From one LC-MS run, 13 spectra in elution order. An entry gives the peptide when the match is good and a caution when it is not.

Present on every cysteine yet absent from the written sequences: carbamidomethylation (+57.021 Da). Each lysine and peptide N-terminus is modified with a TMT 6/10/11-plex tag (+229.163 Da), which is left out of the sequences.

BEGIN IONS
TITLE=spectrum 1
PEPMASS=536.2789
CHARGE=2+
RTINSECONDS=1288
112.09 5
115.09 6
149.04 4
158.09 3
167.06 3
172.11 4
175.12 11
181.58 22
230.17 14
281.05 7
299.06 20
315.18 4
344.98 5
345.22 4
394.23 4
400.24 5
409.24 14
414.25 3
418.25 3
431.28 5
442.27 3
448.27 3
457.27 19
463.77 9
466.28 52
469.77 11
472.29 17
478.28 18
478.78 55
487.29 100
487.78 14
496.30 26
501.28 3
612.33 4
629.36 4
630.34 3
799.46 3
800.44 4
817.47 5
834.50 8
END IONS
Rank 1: SRSS(ph)LGR - tentative; SRS(ph)SLGR - speculative
Same sequence; the site is what is uncertain.
Observed mass: 1070.543 Da
Labelled peaks for the first candidate:
Imm-R-NH3	112.09
y1-NH3	158.09
y1	175.12
tag ion	230.17
b4-H3PO4(2+)	315.18
y3	345.22
b6-H3PO4(2+)	400.24
y4-H3PO4	414.25
prec-H3PO4(2+)	487.29
y5-H3PO4	501.28
b4-H3PO4	629.36
b6-H3PO4	799.46

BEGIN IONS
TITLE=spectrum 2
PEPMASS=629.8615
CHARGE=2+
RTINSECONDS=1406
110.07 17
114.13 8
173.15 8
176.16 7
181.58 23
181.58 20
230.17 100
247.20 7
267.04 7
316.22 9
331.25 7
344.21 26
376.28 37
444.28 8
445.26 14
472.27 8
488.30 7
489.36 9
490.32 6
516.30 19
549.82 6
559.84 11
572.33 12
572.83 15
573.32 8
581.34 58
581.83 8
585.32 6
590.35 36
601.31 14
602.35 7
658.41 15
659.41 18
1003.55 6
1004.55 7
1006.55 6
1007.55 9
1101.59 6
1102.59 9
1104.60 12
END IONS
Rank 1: NQEPANK - tentative
Observed mass: 1257.708 Da
Labelled peaks:
tag ion	230.17
a1	316.22
b1	344.21
y1	376.28
a2	444.28
b2	472.27
y2	490.32
a3	573.32
b3	601.31
y4	658.41

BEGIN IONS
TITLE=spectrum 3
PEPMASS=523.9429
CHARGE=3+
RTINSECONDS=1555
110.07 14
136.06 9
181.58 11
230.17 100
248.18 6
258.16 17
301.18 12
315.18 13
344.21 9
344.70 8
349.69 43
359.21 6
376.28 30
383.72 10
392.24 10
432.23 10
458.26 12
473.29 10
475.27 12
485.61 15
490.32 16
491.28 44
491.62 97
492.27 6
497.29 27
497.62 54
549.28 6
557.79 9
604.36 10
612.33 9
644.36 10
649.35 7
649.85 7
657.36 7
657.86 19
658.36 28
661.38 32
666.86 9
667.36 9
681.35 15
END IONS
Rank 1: ERNS(ph)IGNNK - firm
Calculated mass: 1568.8078 Da; Precursor mass error: -0.6 ppm; Observed mass: 1568.807 Da
Labelled peaks:
tag ion	230.17
b2(2+)	258.16
b3(2+)	315.18
b4-H3PO4(2+)	349.69
b1	359.21
y1	376.28
y2-NH3	473.29
y2	490.32
prec-H3PO4(3+)	491.28
y3	604.36
b3-NH3	612.33
y4-NH3	644.36
y4	661.38

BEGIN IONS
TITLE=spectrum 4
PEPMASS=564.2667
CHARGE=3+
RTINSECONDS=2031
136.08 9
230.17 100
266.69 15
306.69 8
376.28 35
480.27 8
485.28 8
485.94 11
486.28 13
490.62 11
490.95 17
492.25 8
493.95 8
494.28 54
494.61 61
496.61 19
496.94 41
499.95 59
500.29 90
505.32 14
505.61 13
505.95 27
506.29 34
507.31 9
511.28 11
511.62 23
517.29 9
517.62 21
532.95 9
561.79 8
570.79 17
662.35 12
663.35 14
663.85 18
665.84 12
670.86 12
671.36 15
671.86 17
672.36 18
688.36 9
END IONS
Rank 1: no peptide assigned
Observed mass: 1689.778 Da

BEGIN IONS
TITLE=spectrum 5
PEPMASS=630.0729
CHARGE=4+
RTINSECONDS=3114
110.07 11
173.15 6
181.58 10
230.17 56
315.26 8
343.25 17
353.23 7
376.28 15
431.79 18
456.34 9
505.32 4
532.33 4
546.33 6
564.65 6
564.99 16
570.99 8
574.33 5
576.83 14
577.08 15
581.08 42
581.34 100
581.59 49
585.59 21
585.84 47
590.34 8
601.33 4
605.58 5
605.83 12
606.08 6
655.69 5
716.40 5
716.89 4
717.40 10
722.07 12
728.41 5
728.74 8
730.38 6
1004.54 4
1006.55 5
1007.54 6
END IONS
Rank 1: IIHS(ph)AREET(ph)NDKEK - firm
Calculated mass: 2516.2646 Da; Precursor mass error: -0.8 ppm; Observed mass: 2516.262 Da
Labelled peaks:
Imm-H	110.07
tag ion	230.17
a1	315.26
b1	343.25
y1	376.28
y3(2+)	431.79
b2	456.34
y2	505.32
y5(2+)	546.33
b8-H3PO4(2+)	574.33
prec-H3PO4(4+)	605.58
prec-H3PO4(4+) M+1	605.83
prec-H3PO4(4+) M+2	606.08
y8-H3PO4(2+)	716.89

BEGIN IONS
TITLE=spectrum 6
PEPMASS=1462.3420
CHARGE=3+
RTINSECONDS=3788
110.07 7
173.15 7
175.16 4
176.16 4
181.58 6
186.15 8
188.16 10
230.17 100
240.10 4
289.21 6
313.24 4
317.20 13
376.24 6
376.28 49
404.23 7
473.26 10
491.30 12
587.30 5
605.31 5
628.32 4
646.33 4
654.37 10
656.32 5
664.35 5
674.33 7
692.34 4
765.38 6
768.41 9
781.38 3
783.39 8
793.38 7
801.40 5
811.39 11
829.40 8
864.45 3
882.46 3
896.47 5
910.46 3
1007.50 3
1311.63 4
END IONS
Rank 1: SSSNSHVESNTFQNKEET(ph)EVNADSAEQQNYDK picked at isotope +1 - good
Calculated mass: 4383.0021 Da; Observed mass: 4384.004 Da (M+1 peak)
Labelled peaks:
Imm-H	110.07
tag ion	230.17
a1	289.21
b1	317.20
a2	376.24
y1	376.28
b2	404.23
b3-H2O	473.26
y2	491.30
b4-H2O	587.30
b4	605.31
y3	654.37
y9(2+)	656.32
a5	664.35
b5-H2O	674.33
b5	692.34
y4	768.41
a6	801.40
b6-H2O	811.39
b6	829.40
y5	896.47
b7-H2O	910.46
y6-NH3	1007.50
y9	1311.63

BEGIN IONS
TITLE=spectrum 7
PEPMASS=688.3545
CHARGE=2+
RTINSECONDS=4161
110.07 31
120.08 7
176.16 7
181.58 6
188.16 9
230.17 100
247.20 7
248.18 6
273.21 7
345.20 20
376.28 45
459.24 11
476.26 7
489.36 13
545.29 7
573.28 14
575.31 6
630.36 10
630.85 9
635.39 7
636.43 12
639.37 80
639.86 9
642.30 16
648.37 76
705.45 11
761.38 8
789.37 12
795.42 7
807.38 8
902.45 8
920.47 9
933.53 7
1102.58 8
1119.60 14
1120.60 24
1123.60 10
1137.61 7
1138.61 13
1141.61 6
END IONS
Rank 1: DNNS(ph)FLK - good
Calculated mass: 1374.6950 Da; Precursor mass error: -0.4 ppm; Observed mass: 1374.694 Da
Labelled peaks:
Imm-F	120.08
tag ion	230.17
b1	345.20
y1	376.28
b2	459.24
y2	489.36
a3	545.29
b3	573.28
y3	636.43
prec-H3PO4(2+)	639.37
b4-H3PO4	642.30
y4-H3PO4	705.45
b5-H3PO4	789.37
b6-H3PO4	902.45
y6-H3PO4	933.53

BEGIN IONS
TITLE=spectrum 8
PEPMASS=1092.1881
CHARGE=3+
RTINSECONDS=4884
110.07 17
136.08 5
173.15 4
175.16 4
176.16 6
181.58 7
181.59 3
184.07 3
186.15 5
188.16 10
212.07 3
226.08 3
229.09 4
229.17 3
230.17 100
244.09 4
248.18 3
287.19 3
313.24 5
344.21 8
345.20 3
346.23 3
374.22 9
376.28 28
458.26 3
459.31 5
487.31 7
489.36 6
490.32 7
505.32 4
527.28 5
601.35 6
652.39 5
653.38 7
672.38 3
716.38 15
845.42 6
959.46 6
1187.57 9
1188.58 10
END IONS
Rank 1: unidentified
Observed mass: 3273.542 Da

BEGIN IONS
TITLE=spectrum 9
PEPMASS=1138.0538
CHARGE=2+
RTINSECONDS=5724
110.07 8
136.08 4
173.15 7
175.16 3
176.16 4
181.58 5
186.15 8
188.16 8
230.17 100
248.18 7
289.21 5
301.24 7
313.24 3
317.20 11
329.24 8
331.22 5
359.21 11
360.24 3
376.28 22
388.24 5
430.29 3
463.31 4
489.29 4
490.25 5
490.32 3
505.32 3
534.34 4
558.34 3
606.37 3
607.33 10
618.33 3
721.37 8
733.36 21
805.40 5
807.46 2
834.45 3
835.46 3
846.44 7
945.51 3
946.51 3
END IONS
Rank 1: SATEDLVEEEAS(ph)VTEK - good
Calculated mass: 2274.0922 Da; Precursor mass error: +0.4 ppm; Observed mass: 2274.093 Da
Labelled peaks:
tag ion	230.17
a1	289.21
b1	317.20
a2	360.24
y1	376.28
b2	388.24
b3	489.29
y2	505.32
y3	606.37
b4	618.33
b5	733.36
b6	846.44
b7	945.51
b7 M+1	946.51

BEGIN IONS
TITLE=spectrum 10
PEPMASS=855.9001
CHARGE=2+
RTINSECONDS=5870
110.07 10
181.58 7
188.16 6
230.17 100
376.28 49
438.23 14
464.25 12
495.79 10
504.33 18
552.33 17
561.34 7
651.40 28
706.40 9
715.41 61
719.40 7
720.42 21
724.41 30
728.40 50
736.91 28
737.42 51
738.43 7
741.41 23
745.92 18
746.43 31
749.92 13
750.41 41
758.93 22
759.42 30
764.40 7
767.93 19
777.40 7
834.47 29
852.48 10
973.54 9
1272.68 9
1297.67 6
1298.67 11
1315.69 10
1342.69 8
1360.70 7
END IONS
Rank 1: not identified
Observed mass: 1709.786 Da

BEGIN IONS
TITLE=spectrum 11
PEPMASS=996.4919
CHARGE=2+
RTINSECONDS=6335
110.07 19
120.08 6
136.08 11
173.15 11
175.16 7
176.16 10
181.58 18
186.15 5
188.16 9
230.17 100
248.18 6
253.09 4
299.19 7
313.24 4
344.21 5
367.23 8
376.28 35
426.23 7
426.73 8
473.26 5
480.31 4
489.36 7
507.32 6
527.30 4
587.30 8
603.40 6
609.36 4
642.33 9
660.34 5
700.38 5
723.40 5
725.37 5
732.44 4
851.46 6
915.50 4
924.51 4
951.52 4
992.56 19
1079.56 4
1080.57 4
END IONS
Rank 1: S(ph)IDDM(ox)IPYENLK - good
Calculated mass: 1990.9728 Da; Precursor mass error: -1.8 ppm; Observed mass: 1990.969 Da
Labelled peaks:
Imm-Y	136.08
tag ion	230.17
y1	376.28
y2	489.36
b3-H3PO4	527.30
y3	603.40
b4-H3PO4	642.33
y4	732.44
y6	992.56

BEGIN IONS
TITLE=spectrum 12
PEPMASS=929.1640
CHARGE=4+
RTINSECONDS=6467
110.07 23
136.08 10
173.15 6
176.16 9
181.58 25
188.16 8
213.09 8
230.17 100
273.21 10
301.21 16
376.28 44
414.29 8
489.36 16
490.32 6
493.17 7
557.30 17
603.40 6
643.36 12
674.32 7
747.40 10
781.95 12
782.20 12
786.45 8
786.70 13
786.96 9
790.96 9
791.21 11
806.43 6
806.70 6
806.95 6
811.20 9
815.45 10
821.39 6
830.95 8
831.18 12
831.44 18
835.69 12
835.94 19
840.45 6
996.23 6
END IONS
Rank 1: unassigned
Observed mass: 3712.627 Da

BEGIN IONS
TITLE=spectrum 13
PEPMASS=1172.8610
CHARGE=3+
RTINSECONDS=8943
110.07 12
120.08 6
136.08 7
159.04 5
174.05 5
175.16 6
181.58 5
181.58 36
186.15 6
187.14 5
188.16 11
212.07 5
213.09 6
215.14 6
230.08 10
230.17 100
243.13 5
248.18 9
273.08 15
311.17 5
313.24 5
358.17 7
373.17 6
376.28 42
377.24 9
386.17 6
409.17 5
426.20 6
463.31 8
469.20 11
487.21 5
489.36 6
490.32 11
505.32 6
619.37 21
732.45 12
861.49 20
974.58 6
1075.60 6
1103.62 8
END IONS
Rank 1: no peptide assigned
Observed mass: 3515.561 Da

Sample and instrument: The sample was taken from Plasmodium falciparum 3D7. Experimental condition: strain: 3D7 DiCre PP7-HA:loxP; material: schizonts (saponin-lysed parasite pellet); medium: RPMI 1640 with Albumax II in human erythrocytes; extract: SMOAC phosphopeptide enrichment, basic reversed-phase fractionation; tmt channels: vehicle (DMSO) vs rapamycin-induced PP7 disruption, 5 each; fraction: fraction 4. Proteolytic enzyme: trypsin. MS/MS on Orbitrap Eclipse, fragmentation by HCD.